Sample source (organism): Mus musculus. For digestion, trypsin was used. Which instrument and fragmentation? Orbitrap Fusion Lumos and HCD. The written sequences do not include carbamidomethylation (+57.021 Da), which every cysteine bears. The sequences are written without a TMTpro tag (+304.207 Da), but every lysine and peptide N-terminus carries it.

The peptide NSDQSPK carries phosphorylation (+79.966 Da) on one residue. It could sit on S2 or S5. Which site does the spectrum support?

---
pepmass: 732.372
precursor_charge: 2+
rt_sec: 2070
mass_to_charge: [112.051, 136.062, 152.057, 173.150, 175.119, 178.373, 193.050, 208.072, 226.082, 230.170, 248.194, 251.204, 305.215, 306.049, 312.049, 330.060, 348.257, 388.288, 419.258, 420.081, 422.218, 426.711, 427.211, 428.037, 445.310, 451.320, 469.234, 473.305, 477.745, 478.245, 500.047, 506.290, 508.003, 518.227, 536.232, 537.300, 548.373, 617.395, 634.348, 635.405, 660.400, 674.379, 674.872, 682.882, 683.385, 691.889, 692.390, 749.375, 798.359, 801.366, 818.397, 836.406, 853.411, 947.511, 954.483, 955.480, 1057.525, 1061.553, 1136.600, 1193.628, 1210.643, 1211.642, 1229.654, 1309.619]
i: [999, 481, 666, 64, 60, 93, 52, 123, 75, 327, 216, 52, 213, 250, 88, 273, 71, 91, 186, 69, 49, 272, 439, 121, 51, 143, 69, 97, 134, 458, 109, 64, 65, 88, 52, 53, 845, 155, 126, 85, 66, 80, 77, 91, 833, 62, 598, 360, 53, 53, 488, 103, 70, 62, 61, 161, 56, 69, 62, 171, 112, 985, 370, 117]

A fit to y4++ at 422.218, b2+ at 506.290 and b4+ at 749.375 is obtained with S5 and not with S2. The modification sits at S5, so the peptide is NSDQS[Phospho]PK.

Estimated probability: 0.99
Peak assignments: tag ion at 305.215; b1+ at 419.258; y4++ at 422.218; y1+ at 451.320; b2+ at 506.290; y2+ at 548.373; y3-H3PO4+ at 617.395; precursor-H3PO4++ at 683.385; b4+ at 749.375; b5-H3PO4+ at 818.397; y6-H3PO4+ at 947.511